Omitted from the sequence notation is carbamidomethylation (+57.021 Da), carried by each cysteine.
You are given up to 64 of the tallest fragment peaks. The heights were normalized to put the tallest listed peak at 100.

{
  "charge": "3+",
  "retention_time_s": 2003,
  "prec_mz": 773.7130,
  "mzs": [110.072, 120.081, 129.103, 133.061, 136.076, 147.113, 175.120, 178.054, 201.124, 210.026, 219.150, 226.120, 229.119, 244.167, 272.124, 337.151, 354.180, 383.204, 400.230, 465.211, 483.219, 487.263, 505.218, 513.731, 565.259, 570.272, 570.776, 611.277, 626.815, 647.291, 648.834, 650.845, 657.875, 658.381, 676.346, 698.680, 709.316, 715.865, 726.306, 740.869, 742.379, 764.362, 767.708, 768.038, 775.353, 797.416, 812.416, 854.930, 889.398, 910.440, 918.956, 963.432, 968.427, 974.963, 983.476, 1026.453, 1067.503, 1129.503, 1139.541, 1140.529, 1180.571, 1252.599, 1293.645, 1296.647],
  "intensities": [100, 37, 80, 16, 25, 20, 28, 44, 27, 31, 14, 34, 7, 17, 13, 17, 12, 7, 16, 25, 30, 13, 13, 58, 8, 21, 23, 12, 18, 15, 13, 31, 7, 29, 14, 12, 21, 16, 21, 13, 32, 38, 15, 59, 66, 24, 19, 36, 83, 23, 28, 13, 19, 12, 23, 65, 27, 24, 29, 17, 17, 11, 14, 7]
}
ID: (pyro)-QNKEQDLEVILHNGACSPGAR
Match confidence: high
PTMs: cyclisation to pyroglutamate on the N-terminus | Precursor error: +4.2 ppm | Matched intensity: 68% | Bonds covered: 15 of 20 | Protein: von Willebrand factor (VWF, P04275) | Measured neutral mass: 2318.117 Da | Order not shown by the fragments: Q1-K3, G14-A15, P18-A20
Peak assignments: 110.072 -> Imm-H; 175.120 -> y1; 201.124 -> internal DL-CO; 226.120 -> internal PGA; 229.119 -> internal DL; 337.151 -> b3-NH3; 354.180 -> b3; 383.204 -> y4-NH3; 400.230 -> y4; 465.211 -> b4-H2O; 483.219 -> b4; 487.263 -> y5; 505.218 -> y10-NH3^2+; 513.731 -> y10^2+; 570.272 -> y11^2+; 570.776 -> y11^2+ isotope; 611.277 -> b5; 626.815 -> y12^2+; 647.291 -> y6; 676.346 -> y13^2+; 715.865 -> b12^2+; 726.306 -> b6; 740.869 -> y14^2+; 764.362 -> b13-NH3^2+; 767.708 -> prec-H2O^3+; 768.038 -> prec-NH3^3+; 775.353 -> y8; 797.416 -> y15^2+; 854.930 -> y16^2+; 889.398 -> y9; 910.440 -> y17-NH3^2+; 918.956 -> y17^2+; 968.427 -> b8; 974.963 -> y18-NH3^2+; 983.476 -> y18^2+; 1026.453 -> y10; 1067.503 -> b9; 1139.541 -> y11; 1180.571 -> b10; 1252.599 -> y12; 1293.645 -> b11

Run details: Source species: Homo sapiens. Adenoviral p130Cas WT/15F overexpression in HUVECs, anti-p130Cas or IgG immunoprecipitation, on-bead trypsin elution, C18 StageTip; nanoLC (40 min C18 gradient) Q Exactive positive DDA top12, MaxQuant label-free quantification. The sample: strain: HUVEC; material: endothelial cell lysate immunoprecipitate; treatment: VEGF; time: 60 min; method: nanoLC-MS/MS Q Exactive, label-free DDA. Peptide fragmentation: HCD.